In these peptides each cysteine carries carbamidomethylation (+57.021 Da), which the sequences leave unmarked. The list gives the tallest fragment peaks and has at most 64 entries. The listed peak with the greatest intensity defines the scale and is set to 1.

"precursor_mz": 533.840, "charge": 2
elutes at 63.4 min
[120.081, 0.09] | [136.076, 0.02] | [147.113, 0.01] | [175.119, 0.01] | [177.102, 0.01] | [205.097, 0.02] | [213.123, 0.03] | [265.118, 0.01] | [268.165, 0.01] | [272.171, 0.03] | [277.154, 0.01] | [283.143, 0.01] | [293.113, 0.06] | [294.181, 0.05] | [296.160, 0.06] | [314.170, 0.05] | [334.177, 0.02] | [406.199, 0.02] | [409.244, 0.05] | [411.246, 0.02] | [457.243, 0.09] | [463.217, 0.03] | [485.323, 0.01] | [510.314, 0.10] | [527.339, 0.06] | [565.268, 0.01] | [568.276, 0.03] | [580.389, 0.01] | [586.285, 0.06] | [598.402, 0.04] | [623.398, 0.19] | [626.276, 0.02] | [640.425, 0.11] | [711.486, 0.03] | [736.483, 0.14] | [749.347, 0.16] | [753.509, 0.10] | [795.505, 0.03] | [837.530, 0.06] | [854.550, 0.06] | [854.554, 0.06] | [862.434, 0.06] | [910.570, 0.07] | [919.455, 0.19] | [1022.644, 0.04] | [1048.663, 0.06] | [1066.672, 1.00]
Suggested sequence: (+27.99)-LATLLVRPR
Confidence in the match: strong, 90%
Alternative assignments: none
Share of listed intensity explained: 62%
Cleavages seen: 6 of 8
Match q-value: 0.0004
Protein: Malate synthase (MS1, Q6X898)
Location: 161-169
Protein's organism: Chlamydomonas reinhardtii
Observed mass: 1065.665 Da
Fragment annotation: 175.119 y1 +R; 272.171 y2 +P; 527.339 y4 +VR; 640.425 y5 +L; 753.509 y6 +L; 854.554 y7 +T; 213.123 b2 +(+27.99)-LA; 314.170 b3 +T; 795.505 b7; 411.246 y3-NH3; 510.314 y4-NH3; 623.398 y5-NH3; 736.483 y6-NH3; 837.530 y7-NH3; 296.160 b3-H2O; 409.244 b4-H2O; 1066.672 precursor

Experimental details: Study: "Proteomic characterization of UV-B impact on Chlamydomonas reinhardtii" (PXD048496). Organism(s): Chlamydomonas reinhardtii. Protease for the digest: trypsin. Run on Q Exactive HF.